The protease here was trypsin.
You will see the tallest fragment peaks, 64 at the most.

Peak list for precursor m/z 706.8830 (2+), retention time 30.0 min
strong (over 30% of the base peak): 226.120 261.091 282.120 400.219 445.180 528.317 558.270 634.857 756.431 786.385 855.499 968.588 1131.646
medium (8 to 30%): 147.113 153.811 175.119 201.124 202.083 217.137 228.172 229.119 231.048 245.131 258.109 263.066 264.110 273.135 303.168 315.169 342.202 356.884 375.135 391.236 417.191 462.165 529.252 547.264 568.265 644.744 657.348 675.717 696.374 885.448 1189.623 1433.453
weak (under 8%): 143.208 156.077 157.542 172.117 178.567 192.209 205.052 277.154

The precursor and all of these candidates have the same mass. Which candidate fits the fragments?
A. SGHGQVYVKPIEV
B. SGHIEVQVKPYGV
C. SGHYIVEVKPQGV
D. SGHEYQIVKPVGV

SGHYIVEVKPQGV (C). Count the b and y ions that match: 3 for A, 3 for B, 14 for C and 3 for D.

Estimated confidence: very high
Matched peaks:
  303.168 y3
  400.219 y4
  528.317 y5
  756.431 y7
  855.499 y8
  968.588 y9
  1131.646 y10
  634.857 y11^2
  282.120 b3
  445.180 b4
  558.270 b5
  657.348 b6
  786.385 b7
  885.448 b8
  264.110 b3-H2O
  417.191 a4
  201.124 internal VE-CO
  226.120 internal PQ
  228.172 internal VK
  229.119 internal VE
  277.154 internal YI
  342.202 internal IVE